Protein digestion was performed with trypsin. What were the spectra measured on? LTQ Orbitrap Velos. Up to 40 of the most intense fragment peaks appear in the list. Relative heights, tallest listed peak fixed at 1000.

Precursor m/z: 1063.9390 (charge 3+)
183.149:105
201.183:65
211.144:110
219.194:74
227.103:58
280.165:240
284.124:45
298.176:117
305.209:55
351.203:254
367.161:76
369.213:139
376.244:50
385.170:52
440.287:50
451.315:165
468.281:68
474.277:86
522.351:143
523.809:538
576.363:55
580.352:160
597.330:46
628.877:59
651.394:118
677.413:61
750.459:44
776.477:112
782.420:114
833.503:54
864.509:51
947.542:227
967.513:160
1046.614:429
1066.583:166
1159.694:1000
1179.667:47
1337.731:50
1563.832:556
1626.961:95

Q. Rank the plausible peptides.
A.
1) [iTRAQ8plex]-ASLTVGNVLPLSAVPEGTIVCNVEAK[iTRAQ8plex] | 0.99

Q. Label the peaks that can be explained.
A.
ion	m/z
y1	451.32
y2	522.35
y3	651.39
y4	750.46
y5	864.51
y6	967.51
y7	1066.58
y8	1179.67
y10	1337.73
y12	1563.83
y12 2+	782.42
b1	376.24
b3	576.36
b4	677.41
b5	776.48
b6	833.50
b7	947.54
b8	1046.61
b9	1159.69
b14	1626.96
internal-LP-CO	183.15
internal-LP	211.14
internal-PE	227.10
internal-PLS-H2O	280.17
internal-PEG	284.12
internal-PLS	298.18
internal-PLSA	369.21
internal-PEGT	385.17
internal-PLSAV	468.28
tag ion	305.21

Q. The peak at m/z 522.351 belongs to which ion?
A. mz=522.351; ion=y2; description=the last 2 residues (AK), charge 1+